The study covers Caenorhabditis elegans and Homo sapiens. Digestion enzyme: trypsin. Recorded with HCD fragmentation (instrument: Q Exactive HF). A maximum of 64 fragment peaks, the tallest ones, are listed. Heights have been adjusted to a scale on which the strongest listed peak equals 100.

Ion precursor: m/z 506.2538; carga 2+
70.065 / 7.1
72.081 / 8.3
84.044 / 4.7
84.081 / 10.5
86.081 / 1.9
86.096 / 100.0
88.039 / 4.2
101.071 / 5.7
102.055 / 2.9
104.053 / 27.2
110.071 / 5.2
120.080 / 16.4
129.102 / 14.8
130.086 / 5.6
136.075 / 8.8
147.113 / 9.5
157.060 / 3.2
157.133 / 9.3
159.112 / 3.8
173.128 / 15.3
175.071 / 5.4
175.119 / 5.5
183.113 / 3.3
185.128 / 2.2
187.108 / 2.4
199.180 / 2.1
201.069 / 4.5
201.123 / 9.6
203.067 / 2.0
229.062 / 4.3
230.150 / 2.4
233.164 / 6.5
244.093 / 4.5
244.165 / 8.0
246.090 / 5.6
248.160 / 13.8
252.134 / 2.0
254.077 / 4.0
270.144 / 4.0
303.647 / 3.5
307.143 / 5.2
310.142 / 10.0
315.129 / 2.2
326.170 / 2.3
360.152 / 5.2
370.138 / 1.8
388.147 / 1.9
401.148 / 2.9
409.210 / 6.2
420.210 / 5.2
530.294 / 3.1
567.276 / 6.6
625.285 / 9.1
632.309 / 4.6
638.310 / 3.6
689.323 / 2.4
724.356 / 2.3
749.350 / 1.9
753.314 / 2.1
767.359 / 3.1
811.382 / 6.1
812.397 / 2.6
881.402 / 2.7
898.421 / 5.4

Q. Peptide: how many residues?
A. It has 9 residues.

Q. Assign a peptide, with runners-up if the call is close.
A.
#1 ISSVSEVM(diox)K 0.90

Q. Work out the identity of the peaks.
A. [(86.096, "imm. L/I"), (104.053, "imm. M"), (173.128, "a2"), (129.102, "y1-H2O"), (84.081, "imm. K-NH3"), (310.142, "y2"), (201.123, "b2"), (147.113, "y1"), (625.285, "y5"), (72.081, "imm. V"), (409.210, "y3"), (811.382, "y7"), (130.086, "y1-NH3"), (175.071, "internal SS"), (898.421, "y8"), (84.044, "imm. E-H2O"), (270.144, "b3-H2O"), (159.112, "internal SV-CO"), (183.113, "b2-H2O"), (157.060, "internal SS-H2O"), (102.055, "imm. E"), (187.108, "internal SV"), (724.356, "y6")]

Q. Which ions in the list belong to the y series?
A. y1, y2, y3, y5, y6, y7 and y8.

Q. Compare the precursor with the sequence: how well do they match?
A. Calculated m/z 506.2550 implies an error of -2.3 ppm.

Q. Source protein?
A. MICOS complex subunit MIC60 (IMMT, Q16891, Homo sapiens), residues 111 to 119.

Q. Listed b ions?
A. b2.